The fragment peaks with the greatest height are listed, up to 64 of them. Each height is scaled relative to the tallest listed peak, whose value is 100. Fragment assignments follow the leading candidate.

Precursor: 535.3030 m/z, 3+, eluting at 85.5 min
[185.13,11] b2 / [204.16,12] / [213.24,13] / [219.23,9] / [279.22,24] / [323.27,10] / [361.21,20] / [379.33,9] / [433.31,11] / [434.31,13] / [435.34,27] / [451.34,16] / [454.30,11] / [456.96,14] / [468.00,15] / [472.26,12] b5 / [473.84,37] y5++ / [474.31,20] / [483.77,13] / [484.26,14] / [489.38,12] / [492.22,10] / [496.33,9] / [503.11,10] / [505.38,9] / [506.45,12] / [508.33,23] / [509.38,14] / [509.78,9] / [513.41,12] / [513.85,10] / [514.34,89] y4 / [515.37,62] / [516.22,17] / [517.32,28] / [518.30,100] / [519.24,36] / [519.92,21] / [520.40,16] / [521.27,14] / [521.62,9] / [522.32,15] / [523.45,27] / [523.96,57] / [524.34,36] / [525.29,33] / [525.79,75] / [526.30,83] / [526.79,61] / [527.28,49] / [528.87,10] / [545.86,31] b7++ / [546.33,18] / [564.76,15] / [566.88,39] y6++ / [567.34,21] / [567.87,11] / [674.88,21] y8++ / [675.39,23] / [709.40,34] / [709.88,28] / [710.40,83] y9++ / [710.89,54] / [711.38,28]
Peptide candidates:
#1 ALASEWK[+304.2054]PEIR 0.98
Precursor mass error: -10.3 ppm
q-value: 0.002
Source protein: Neural cell adhesion molecule 1 (Ncam1, P13595)
Protein positions: 641-651

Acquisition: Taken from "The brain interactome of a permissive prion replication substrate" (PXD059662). The sample was prepared from Mus musculus. Transcardiac 2% formaldehyde perfusion crosslinking; brain lysate immunoprecipitation with anti-PrP Fab (HuM-D18) beads; acid elution, TCEP reduction, 4-vinylpyridine alkylation, trypsin digestion, iTRAQ 8-plex labelling, C18 cleanup; LC-MS/MS on Orbitrap Fusion. The proteins underwent trypsin digestion. MS/MS on Orbitrap Fusion, fragmentation by CID. Fragment tolerance: 0.5 m/z.